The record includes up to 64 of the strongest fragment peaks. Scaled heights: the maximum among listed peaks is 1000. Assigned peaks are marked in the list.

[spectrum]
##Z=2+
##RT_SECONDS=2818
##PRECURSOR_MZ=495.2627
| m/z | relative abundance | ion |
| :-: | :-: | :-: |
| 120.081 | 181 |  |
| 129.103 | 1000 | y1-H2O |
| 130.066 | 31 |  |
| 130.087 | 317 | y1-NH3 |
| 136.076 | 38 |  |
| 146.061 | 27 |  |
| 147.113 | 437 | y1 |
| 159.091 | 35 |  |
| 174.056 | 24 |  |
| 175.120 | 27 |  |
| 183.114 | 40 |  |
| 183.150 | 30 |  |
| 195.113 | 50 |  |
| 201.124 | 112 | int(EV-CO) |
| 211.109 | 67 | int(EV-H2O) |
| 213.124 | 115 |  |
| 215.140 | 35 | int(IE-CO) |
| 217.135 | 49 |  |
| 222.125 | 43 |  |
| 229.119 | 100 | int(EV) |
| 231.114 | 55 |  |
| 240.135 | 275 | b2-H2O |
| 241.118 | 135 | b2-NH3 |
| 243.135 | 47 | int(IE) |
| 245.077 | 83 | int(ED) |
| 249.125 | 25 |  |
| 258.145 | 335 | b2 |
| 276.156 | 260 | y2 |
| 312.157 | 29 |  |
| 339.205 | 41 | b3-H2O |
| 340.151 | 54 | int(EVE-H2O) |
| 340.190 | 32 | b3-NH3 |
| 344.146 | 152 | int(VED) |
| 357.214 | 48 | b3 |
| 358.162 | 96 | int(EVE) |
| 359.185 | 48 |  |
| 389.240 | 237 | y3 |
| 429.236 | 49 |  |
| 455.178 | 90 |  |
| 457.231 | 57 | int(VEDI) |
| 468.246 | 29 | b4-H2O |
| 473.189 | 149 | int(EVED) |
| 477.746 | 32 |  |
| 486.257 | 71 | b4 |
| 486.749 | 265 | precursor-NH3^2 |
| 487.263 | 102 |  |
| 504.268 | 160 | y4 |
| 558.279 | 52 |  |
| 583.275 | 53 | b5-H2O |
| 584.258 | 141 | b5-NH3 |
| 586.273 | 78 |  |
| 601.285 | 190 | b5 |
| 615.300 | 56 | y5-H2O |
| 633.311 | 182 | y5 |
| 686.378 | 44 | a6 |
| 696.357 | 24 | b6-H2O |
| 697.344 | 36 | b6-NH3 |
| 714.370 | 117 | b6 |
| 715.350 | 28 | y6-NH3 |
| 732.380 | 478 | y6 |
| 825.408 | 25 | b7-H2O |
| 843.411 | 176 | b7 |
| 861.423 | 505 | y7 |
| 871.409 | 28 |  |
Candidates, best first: {"KEVEDIEK": "99%"}
Modified residues: none | Formula: C42H72N10O17 | Calculated monoisotopic mass: 988.5077 Da | Cleavages seen: 7 of 7 | Source protein: Phosphoenolpyruvate carboxykinase, cytosolic [GTP] (PCK1, P35558) | Measured neutral mass: 988.511 Da | Peptide ends: one end was not made by the enzyme

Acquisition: The specimen is from Homo sapiens. The digest was prepared with trypsin. MS2 spectra: HCD, acquired on Q Exactive.